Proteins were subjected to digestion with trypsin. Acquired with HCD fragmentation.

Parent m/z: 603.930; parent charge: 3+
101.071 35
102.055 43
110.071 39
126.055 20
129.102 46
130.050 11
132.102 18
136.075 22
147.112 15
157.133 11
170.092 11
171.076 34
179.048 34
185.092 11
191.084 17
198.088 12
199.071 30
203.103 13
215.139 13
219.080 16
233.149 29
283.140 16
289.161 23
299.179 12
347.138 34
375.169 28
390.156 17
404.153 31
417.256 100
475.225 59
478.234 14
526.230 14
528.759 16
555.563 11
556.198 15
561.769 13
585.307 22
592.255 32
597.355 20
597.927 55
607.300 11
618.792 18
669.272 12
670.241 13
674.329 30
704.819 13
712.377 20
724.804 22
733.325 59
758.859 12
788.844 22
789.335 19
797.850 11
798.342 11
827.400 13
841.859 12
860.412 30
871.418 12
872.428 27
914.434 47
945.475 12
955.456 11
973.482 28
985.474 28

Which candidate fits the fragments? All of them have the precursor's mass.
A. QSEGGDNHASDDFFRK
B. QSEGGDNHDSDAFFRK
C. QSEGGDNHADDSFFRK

A. Matching the b and y ions to the spectrum gives 12 for A, 9 for B and 10 for C.

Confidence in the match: 99%
Matched peaks: 101.07 is a1 | 102.06 is imm(E) | 110.07 is imm(H) | 129.10 is y1-H2O | 147.11 is y1 | 198.09 is b2-H2O | 199.07 is b2-NH3 | 299.18 is y4++ | 404.15 is b8-H2O++ | 556.20 is b6-H2O | 561.77 is y9++ | 597.36 is y4 | 597.93 is p-H2O+++ | 618.79 is y10++ | 670.24 is b7-H2O | 704.82 is y12++ | 712.38 is y5 | 724.80 is y13-NH3++ | 733.33 is y13++ | 788.84 is y14-H2O++ | 789.34 is y14-NH3++ | 797.85 is y14++ | 827.40 is y6 | 914.43 is y7 | 985.47 is y8